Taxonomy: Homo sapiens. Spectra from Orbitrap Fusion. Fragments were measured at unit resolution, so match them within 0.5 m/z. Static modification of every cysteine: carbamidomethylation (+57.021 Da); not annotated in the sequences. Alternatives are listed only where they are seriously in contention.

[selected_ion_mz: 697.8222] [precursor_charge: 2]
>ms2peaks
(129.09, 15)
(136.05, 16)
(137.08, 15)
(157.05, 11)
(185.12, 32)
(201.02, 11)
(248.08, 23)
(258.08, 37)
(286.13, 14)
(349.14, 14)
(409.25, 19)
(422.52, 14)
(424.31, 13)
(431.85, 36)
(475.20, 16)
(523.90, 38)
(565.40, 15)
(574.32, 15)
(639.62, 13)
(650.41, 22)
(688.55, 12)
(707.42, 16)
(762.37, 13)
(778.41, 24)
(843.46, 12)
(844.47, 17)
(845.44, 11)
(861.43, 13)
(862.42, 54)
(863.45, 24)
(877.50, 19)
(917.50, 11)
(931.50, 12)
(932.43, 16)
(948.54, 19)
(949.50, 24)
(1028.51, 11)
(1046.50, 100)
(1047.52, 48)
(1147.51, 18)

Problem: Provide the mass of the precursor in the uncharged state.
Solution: That works out to 1393.630 Da: (m/z − 1.00728) × 2.

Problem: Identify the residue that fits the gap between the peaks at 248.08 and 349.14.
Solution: The peaks are 101.06 apart, matching threonine (T) with residue mass 101.05.

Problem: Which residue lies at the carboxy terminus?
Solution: That is arginine (R).

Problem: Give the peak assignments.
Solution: y1 (185.12), y3 (409.25), y5 (650.41), y7 (862.42), y7++ (431.85), y8 (949.50), y8++ (475.20), y9 (1046.50), y9++ (523.90), y10 (1147.51), y10++ (574.32), b2 (248.08), b3 (349.14), y7-H2O (844.47), y8-H2O (931.50), y8-NH3 (932.43), y9-H2O (1028.51), y10-H2O++ (565.40), y7 iso1 (863.45), y9 iso1 (1047.52)

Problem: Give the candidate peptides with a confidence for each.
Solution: SCTPSPDQISHR[Label:13C(6)15N(4)] [very high, 99%]